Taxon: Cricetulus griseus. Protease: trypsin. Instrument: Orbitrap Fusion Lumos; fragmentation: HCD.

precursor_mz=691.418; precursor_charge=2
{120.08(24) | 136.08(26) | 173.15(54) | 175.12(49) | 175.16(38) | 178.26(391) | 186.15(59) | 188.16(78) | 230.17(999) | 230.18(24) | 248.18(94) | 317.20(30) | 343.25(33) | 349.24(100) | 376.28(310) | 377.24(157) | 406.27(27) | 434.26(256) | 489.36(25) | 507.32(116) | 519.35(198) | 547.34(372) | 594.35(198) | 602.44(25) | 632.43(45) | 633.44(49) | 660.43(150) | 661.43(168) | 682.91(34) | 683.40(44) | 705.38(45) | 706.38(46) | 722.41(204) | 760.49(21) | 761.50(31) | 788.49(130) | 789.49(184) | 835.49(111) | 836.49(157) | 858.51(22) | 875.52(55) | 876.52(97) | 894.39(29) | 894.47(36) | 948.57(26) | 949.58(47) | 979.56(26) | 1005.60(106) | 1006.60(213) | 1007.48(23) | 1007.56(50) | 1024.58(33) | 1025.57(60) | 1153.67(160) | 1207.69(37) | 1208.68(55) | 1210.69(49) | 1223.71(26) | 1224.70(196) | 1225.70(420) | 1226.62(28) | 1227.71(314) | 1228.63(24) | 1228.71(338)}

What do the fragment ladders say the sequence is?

With m/z 691.418 and charge 2+, the precursor has a neutral mass of 1380.821 Da.

y ladder as read from the C-terminus, with water plus a proton (19.018) as the base:
y1 376.28: +357.26 = K(+229.16)
y2 507.32: +131.04 = M
y3 594.35: +87.03 = S
y4 722.41: +128.06 = Q
y5 835.49: +113.08 = L/I
y6 948.57: +113.08 = L/I
y7 1005.60: +57.03 = G
How far from the last y ion to MH+? 376.23 = F with the terminal +229.16

b ions, from the N-terminus, starting at a proton (1.007):
b1 377.24: +376.23 = F with the terminal +229.16
b2 434.26: +57.02 = G
b3 547.34: +113.08 = L/I
b4 660.43: +113.09 = L/I
b5 788.49: +128.06 = Q
b6 875.52: +87.03 = S
Spacing between the final b ion and MH+ minus water: 488.30 = a mass that would fit K(+229.16) + M

The match is [TMT6plex]-FGLIQSMK[TMT6plex] (calculated mass 1380.820 Da). These steps cannot tell L from I.

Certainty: 99%
Interpreted peaks:
| m/z | ion |
|---|---|
| 120.08 | F immonium |
| 230.17 | tag ion |
| 349.24 | a1 |
| 376.28 | y1 |
| 377.24 | b1 |
| 406.27 | a2 |
| 434.26 | b2 |
| 507.32 | y2 |
| 519.35 | a3 |
| 547.34 | b3 |
| 594.35 | y3 |
| 632.43 | a4 |
| 660.43 | b4 |
| 705.38 | y4-NH3 |
| 722.41 | y4 |
| 760.49 | a5 |
| 788.49 | b5 |
| 835.49 | y5 |
| 875.52 | b6 |
| 948.57 | y6 |
| 1005.60 | y7 |